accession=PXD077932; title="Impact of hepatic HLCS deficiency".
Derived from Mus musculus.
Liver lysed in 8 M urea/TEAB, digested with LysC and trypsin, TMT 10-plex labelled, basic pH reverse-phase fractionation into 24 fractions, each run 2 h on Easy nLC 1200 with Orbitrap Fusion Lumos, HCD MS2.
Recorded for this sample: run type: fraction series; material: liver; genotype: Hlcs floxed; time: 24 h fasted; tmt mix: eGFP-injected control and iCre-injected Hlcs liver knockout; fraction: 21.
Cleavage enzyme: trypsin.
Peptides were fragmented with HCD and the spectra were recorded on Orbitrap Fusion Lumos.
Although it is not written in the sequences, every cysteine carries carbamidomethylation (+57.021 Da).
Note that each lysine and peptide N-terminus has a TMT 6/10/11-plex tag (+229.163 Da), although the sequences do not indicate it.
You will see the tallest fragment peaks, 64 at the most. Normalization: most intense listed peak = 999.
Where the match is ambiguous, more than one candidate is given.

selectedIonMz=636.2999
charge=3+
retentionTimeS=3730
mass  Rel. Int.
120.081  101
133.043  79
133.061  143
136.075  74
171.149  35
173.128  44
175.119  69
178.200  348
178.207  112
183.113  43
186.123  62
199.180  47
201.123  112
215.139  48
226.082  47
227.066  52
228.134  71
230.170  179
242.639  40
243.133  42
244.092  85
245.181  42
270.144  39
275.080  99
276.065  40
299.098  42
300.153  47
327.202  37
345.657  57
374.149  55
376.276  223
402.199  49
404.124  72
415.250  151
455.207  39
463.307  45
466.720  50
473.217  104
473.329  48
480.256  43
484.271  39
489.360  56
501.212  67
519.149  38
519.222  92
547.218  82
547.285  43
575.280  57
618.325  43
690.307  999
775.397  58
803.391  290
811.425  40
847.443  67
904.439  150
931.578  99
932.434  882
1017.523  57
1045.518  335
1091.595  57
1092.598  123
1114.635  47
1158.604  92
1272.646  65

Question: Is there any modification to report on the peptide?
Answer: None to report.

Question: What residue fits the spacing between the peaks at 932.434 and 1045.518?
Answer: With a residue mass of 113.084, leucine or isoleucine (L/I) matches the gap of 113.084.

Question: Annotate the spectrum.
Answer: 133.061 = y1, 415.250 = b2, 575.280 = b3, 690.307 = b4, 803.391 = b5, 932.434 = b6, 1045.518 = b7, 1158.604 = b8, 1272.646 = b9, 244.092 = y2-H2O, 519.149 = y4-NH3, 547.285 = a3, 775.397 = a5, 904.439 = a6, 1017.523 = a7, 215.139 = int. LE-CO, 228.134 = int. IN, 243.133 = int. LE, 275.080 = int. CN, 276.065 = int. CD, 327.202 = int. INV, 374.149 = int. NVC, 404.124 = int. QCD, 133.043 = immonium C(cam), 230.170 = tag ion

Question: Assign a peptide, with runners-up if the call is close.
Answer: GQCDLELINVCNEN
Match confidence: very strong
Competing matches: none

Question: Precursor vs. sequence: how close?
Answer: Using the theoretical m/z of 636.2994, one obtains an error of +0.8 ppm.